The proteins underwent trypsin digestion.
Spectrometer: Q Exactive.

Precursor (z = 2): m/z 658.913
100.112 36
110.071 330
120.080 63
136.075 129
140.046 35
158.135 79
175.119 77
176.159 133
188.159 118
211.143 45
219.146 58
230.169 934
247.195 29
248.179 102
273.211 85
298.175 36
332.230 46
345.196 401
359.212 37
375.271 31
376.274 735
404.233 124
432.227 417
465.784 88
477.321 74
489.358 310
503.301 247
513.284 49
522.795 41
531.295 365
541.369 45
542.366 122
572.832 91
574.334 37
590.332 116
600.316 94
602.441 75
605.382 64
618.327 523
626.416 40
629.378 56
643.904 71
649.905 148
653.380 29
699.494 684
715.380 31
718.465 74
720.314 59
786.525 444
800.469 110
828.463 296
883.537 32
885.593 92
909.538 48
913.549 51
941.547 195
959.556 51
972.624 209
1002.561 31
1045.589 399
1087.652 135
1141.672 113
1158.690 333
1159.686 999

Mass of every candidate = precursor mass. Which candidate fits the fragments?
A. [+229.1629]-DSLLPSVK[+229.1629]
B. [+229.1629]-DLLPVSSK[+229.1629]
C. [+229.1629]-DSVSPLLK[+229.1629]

Option C.

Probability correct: 99%
Fragment assignments: 211.143 (internal PL), 230.169 (whole tag), 298.175 (internal SPL), 345.196 (b1), 376.274 (y1), 404.233 (a2), 432.227 (b2), 489.358 (y2), 503.301 (a3), 513.284 (b3-18), 531.295 (b3), 590.332 (a4), 600.316 (b4-18), 602.441 (y3), 618.327 (b4), 649.905 (precursor-18^2+), 699.494 (y4), 715.380 (b5), 786.525 (y5), 800.469 (a6), 828.463 (b6), 885.593 (y6), 913.549 (a7), 941.547 (b7), 972.624 (y7)